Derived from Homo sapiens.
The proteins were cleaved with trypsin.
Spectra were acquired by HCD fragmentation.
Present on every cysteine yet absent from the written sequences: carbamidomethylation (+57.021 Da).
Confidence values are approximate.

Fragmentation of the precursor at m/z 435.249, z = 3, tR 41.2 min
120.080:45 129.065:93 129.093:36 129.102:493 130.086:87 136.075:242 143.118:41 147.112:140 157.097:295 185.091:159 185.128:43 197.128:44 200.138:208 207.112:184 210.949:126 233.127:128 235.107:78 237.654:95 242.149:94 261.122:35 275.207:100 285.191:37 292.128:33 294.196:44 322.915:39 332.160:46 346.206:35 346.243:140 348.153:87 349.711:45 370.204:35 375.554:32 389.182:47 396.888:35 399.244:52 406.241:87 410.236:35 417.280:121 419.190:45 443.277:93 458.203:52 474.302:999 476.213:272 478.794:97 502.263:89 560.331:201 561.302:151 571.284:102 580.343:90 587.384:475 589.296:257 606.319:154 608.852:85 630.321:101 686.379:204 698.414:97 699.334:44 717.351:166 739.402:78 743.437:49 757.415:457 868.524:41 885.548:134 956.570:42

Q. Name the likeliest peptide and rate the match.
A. SPYAGLQLGAAKK (99%)

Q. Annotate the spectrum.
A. 129.07 -> int(AG); 129.10 -> y1-H2O; 130.09 -> y1-NH3; 136.08 -> Imm-Y; 147.11 -> y1; 157.10 -> a2; 185.09 -> b2; 200.14 -> int(AK); 207.11 -> int(YA-CO); 233.13 -> int(PY-CO); 235.11 -> int(YA); 237.65 -> y5 2+; 242.15 -> int(LQ); 261.12 -> int(PY); 275.21 -> y2; 292.13 -> int(YAG); 294.20 -> y6 2+; 332.16 -> int(PYA); 346.24 -> y3; 348.15 -> b3; 349.71 -> y7-NH3 2+; 370.20 -> int(AGLQ); 389.18 -> int(PYAG); 406.24 -> y12 3+; 417.28 -> y4; 419.19 -> b4; 443.28 -> y9 2+; 458.20 -> b5-H2O; 474.30 -> y5; 476.21 -> b5; 478.79 -> y10 2+; 502.26 -> int(PYAGL); 560.33 -> y11 2+; 561.30 -> a6; 571.28 -> b6-H2O; 587.38 -> y6; 589.30 -> b6; 608.85 -> y12 2+; 630.32 -> int(PYAGLQ); 698.41 -> y7-NH3; 717.35 -> b7; 868.52 -> y9-NH3; 885.55 -> y9